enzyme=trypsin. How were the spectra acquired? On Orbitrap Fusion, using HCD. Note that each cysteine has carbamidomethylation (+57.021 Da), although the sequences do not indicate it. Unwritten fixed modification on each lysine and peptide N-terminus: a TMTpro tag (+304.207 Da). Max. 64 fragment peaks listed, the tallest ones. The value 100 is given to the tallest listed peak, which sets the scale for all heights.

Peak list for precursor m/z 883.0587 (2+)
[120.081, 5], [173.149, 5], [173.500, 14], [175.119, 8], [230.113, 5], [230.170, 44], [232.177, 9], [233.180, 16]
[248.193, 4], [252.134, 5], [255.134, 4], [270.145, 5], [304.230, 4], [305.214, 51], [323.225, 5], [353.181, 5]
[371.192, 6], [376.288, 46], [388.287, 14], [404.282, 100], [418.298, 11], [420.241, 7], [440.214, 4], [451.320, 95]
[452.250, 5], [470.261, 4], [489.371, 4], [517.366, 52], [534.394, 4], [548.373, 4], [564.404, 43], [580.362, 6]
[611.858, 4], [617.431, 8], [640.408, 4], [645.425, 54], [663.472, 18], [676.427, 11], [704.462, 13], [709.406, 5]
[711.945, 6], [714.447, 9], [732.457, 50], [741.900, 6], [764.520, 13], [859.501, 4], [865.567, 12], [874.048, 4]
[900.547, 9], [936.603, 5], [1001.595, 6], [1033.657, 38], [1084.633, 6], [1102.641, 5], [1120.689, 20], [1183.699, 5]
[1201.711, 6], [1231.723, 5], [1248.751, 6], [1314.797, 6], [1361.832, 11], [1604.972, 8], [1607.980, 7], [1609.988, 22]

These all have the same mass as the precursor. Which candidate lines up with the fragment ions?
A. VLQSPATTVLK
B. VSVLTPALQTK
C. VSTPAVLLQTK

A - VLQSPATTVLK. Matched b and y fragment ions: 19 for A, 4 for B and 4 for C.

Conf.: 0.99
Fragment assignments: int(PAT-H2O) 252.134; int(PAT) 270.145; intact tag 305.214; int(PATT) 371.192; a1 376.288; b1 404.282; y1 451.320; int(PATTV) 470.261; a2 489.371; b2 517.366; y2 564.404; a3 617.431; b3 645.425; y3 663.472; a4 704.462; b4-H2O 714.447; b4 732.457; y4 764.520; y5 865.567; precursor-H2O^2+ 874.048; b6 900.547; y6 936.603; b7 1001.595; y7 1033.657; b8-H2O 1084.633; b8 1102.641; y8 1120.689; b9-H2O 1183.699; b9 1201.711; y9-NH3 1231.723; y9 1248.751; b10 1314.797; y10 1361.832